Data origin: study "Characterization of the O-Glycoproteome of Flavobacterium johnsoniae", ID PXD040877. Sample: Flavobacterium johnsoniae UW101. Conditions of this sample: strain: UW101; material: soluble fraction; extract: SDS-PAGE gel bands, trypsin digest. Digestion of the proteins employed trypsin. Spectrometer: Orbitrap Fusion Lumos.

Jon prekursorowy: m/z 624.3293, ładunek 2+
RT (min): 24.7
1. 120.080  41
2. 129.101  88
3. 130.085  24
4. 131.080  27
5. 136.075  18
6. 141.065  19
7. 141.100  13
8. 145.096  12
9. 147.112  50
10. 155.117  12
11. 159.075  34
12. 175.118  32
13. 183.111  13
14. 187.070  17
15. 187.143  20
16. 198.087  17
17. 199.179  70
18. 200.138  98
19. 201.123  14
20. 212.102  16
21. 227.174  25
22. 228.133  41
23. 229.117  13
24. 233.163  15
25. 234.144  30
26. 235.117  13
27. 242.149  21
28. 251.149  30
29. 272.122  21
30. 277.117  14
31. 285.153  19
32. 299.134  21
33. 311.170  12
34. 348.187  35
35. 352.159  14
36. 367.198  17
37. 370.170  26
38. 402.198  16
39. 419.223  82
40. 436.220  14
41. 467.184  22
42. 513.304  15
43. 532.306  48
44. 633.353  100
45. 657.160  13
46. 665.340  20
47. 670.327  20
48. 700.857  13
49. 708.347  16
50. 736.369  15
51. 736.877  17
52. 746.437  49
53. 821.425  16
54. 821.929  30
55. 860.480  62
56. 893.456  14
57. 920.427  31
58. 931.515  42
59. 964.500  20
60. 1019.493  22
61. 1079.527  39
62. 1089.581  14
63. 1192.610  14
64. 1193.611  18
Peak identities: 129.101 -> y1-H2O | 130.085 -> y1-NH3 | 131.080 -> a2 | 141.065 -> b2-H2O | 147.112 -> y1 | 159.075 -> b2 | 198.087 -> b3-H2O | 234.144 -> y2 | 299.134 -> b4-H2O | 348.187 -> y3 | 370.170 -> b5-H2O | 402.198 -> y4-NH3 | 419.223 -> y4 | 532.306 -> y5 | 633.353 -> y6 | 746.437 -> y7 | 860.480 -> y8 | 931.515 -> y9 | 1089.581 -> y11
What it could be:
  GTGTANLTIANSK: 0.99
Modified residues: none
Chemical formula: C51H90N16O20
Precursor error: -6.2 ppm
Bond coverage: 10 of 12
Protein: Lipid/polyisoprenoid-binding YceI-like domain-containing protein (Fjoh_1780, A5FJ04)
Residues: 57-69
Species: Flavobacterium johnsoniae
Order not shown by the fragments: G1-T2, G3-T4